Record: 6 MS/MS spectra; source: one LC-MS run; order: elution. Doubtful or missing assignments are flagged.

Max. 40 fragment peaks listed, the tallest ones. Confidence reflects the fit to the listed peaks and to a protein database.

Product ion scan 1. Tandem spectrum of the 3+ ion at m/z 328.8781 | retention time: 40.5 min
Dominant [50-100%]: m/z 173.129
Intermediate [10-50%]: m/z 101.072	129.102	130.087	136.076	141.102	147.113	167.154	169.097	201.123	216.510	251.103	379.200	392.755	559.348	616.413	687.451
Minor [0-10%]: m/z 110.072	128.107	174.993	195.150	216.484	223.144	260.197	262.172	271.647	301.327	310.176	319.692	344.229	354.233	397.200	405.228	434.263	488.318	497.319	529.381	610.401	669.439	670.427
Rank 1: TVPASIRLK, secure, 99%
Elemental formula: C44H81N13O12
Precursor error: -0.3 ppm
Matched intensity: 63%
Observed mass: 983.612 Da
Explained peaks:
- y1, 147.113
- y2, 260.197
- y4, 529.381
- y5, 616.413
- y6, 687.451
- y6²⁺, 344.229
- y7²⁺, 392.755
- y7³⁺, 262.172
- b2, 201.123
- y1-H2O, 129.102
- y1-NH3, 130.087
- y6-H2O, 669.439
- y6-NH3, 670.427
- a2, 173.129
- int. PA-CO, 141.102
- int. PA, 169.097

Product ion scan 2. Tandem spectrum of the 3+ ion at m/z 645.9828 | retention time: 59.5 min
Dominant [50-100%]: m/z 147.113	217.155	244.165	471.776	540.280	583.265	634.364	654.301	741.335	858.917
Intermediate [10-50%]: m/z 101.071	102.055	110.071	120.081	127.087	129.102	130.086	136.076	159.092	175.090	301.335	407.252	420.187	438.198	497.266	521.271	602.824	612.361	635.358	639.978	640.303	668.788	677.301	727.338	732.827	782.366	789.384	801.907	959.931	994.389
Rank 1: AMDEERFDEAIQLRGR, uncertain, 60%
Observed mass: 1934.927 Da
Explained peaks:
- y7²⁺, 407.252
- y8²⁺, 471.776
- y10²⁺, 602.824
- y13³⁺, 540.280
- b8, 994.389
- y5-NH3, 612.361
- y14-NH3²⁺, 858.917
- a2, 175.090
- p-H2O³⁺, 639.978
- p-NH3³⁺, 640.303
- imm(Q), 101.071
- imm(E), 102.055
- imm(F), 120.081

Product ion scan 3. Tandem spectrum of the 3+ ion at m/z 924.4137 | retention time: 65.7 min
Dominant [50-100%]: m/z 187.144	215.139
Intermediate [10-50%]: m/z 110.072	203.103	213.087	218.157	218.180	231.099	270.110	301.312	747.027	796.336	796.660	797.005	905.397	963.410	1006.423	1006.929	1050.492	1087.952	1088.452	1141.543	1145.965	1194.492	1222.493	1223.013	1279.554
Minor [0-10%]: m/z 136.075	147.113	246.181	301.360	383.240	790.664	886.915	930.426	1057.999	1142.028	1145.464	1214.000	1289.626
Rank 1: TLLGPDYSDENDYTHTSYNAMHVK, probable, 90%
Elemental formula: C120H175N31O43S
Precursor error: +0.4 ppm
Matched intensity: 57%
Observed mass: 2770.219 Da
Explained peaks:
- y1, 147.113
- y2, 246.181
- y3, 383.240
- y9, 1050.492
- y15²⁺, 905.397
- y17²⁺, 1006.423
- y18²⁺, 1087.952
- y19²⁺, 1145.464
- y21²⁺, 1222.493
- b2, 215.139
- y21-NH3²⁺, 1214.000
- a2, 187.144
- int. PD, 213.087
- int. GPD, 270.110
- imm(H), 110.072
- imm(Y), 136.075
- y17²⁺ M+1, 1006.929
- y18²⁺ M+1, 1088.452
- y19²⁺ M+1, 1145.965

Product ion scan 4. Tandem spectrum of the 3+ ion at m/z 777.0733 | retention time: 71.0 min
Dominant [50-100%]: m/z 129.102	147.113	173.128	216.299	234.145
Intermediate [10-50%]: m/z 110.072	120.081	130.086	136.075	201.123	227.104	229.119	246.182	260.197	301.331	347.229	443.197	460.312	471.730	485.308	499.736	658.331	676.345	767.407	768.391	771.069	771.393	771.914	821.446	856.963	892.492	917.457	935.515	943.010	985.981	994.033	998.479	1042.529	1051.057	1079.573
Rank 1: DFHREAELLTNLQHEHIVK, probable, 90%
Elemental formula: C103H161N31O31
Precursor error: +0.3 ppm
Matched intensity: 33%
Observed mass: 2328.198 Da
Explained peaks:
- y1, 147.113
- y2, 246.182
- b7²⁺, 443.197
- b8, 998.479
- b8²⁺, 499.736
- b15²⁺, 917.457
- b16²⁺, 985.981
- b17²⁺, 1042.529
- y1-H2O, 129.102
- y1-NH3, 130.086
- p-H2O³⁺, 771.069
- p-NH3³⁺, 771.393
- imm(H), 110.072
- imm(F), 120.081

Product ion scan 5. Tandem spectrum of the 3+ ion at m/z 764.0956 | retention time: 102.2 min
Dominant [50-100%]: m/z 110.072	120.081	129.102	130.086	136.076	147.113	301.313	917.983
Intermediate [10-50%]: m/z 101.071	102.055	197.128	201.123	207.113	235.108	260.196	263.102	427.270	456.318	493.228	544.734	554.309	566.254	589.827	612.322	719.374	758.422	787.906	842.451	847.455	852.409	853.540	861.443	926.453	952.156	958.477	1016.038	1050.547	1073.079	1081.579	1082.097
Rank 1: KPEERSPLVAAMQHFLPVLK, probable, 90%
Elemental formula: C105H172N28O27S
Precursor error: -0.8 ppm
Matched intensity: 63%
Observed mass: 2289.265 Da
Explained peaks:
- y1, 147.113
- y2, 260.196
- y4, 456.318
- y7, 853.540
- y7²⁺, 427.270
- y19²⁺, 1081.579
- b10²⁺, 554.309
- b11²⁺, 589.827
- b13²⁺, 719.374
- b14²⁺, 787.906
- b15²⁺, 861.443
- b16²⁺, 917.983
- b18²⁺, 1016.038
- y1-H2O, 129.102
- y1-NH3, 130.086
- y19-NH3²⁺, 1073.079
- p-NH3³⁺, 758.422
- int. PV, 197.128
- imm(Q), 101.071
- imm(E), 102.055
- imm(H), 110.072
- imm(F), 120.081

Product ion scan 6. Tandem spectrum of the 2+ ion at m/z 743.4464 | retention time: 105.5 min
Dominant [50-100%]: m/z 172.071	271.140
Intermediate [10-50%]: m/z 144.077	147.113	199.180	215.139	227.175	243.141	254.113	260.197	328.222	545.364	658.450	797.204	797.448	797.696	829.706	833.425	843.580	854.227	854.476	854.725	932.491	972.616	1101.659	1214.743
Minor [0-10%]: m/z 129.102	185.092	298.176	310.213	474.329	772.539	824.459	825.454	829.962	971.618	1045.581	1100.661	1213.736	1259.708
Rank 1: LITLIVSIIEEDK, probable, 90%
Elemental formula: C68H120N14O22
Precursor error: +5.4 ppm
Matched intensity: 17%
Observed mass: 1484.878 Da
Explained peaks:
- y1, 147.113
- y7, 833.425
- y8, 932.491
- y9, 1045.581
- y11, 1259.708
- b2, 227.175
- b3, 328.222
- y1-H2O, 129.102
- b3-H2O, 310.213
- a2, 199.180

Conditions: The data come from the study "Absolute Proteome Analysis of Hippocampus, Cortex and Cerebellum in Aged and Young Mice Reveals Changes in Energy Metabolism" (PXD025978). Sample species: Mus musculus. The peptides come from proteins digested with trypsin. The spectra come from Q Exactive HF, and fragmentation was by HCD.